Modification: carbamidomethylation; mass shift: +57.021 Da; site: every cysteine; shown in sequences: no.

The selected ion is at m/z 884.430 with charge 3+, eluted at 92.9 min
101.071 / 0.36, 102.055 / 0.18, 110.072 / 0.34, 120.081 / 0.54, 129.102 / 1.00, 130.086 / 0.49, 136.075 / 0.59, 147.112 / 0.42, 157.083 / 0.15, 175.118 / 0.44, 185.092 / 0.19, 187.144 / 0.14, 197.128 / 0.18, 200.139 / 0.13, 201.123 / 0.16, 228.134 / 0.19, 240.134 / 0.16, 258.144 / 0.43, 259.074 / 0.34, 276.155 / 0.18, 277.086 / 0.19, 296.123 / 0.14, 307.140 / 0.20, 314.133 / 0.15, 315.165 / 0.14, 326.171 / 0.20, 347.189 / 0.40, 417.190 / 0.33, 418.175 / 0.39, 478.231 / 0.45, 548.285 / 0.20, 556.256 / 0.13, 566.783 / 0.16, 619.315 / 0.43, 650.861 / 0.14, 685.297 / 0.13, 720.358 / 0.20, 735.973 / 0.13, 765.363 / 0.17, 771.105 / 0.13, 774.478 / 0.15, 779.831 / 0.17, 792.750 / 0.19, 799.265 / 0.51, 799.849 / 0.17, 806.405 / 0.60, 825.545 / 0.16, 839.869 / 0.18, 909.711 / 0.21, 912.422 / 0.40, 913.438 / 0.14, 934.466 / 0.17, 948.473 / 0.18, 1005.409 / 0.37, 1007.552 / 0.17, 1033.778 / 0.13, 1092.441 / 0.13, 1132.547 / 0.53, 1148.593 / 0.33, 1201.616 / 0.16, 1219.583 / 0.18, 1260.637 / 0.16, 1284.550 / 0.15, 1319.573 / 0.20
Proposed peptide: QSNRSESTDSLGGLSPSEVTAIQCK - 90%
Modifications: only the fixed ones | Elemental formula: C106H179N33O44S | Share of listed intensity explained: 39% | Bonds covered: 11 of 24 | Source protein: Germinal-center associated nuclear protein (MCM3AP, O60318) | Residues: 416-440 | Protein's organism: Homo sapiens | Neutral mass: 2650.268 Da | Stretches of unproven order: Q1-D9, L11-G13, P16-S17, E18-V19, I22-Q23
Peak assignments: 147.112 [y1], 307.140 [y2], 548.285 [y4], 619.315 [y5], 720.358 [y6], 948.473 [y8], 1132.547 [y10], 566.783 [y10++], 1219.583 [y11], 1005.409 [b9], 1092.441 [b10], 1319.573 [b13], 129.102 [y1-H2O], 130.086 [y1-NH3], 418.175 [y3-NH3], 685.297 [b6-NH3], 799.849 [b16-H2O++], 101.071 [a1], 314.133 [int. PSE], 315.165 [int. SLGG], 417.190 [int. TDSL], 102.055 [E immonium]

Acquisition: The analysed material came from Homo sapiens. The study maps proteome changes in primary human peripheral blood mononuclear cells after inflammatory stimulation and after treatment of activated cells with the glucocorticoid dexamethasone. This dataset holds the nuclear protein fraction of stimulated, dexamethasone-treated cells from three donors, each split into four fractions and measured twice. Proteolysis: trypsin. Fragmentation used: HCD.